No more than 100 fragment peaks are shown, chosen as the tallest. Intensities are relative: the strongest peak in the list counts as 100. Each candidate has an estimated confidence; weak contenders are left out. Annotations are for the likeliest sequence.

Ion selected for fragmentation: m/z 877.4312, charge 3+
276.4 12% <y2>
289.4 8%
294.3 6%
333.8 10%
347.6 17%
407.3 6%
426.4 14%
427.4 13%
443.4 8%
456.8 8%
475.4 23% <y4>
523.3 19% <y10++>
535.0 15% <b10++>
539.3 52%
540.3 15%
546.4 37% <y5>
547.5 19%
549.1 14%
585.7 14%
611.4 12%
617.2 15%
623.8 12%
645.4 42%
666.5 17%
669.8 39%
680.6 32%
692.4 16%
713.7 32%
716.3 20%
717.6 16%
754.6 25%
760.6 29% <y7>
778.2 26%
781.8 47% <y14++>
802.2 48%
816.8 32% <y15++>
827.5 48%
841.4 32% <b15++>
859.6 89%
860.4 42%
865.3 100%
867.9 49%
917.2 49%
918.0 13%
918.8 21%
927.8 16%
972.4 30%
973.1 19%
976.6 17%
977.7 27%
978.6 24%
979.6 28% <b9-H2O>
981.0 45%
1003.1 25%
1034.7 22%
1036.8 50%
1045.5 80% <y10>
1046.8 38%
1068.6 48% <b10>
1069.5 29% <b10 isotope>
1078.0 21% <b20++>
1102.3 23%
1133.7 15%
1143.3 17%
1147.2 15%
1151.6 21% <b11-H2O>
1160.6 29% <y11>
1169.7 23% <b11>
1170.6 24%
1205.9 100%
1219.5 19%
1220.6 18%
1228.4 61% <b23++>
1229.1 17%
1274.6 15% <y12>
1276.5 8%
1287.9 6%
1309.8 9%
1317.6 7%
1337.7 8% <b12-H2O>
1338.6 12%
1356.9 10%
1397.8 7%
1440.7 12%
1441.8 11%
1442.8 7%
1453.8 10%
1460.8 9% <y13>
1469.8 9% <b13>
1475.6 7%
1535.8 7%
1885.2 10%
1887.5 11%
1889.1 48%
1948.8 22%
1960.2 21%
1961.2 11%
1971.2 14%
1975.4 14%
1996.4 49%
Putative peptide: QQVDGVEQLATWNDPTSTLAQATR picked at isotope +1 (fairly high)
Chemical formula: C111H177N33O41 | Explained intensity: 25% | Cleavages seen: 12 of 23 | Residues the ladder does not order: Q1-L9, T16-S17, T18-L19, Q21-A22

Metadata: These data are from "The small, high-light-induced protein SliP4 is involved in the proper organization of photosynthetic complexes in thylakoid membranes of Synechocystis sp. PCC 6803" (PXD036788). The material is from Synechocystis sp. PCC 6803. Protein cleavage by trypsin. Instrument | LTQ Orbitrap Velos. The fragment scans are low resolution (about ±0.5 m/z).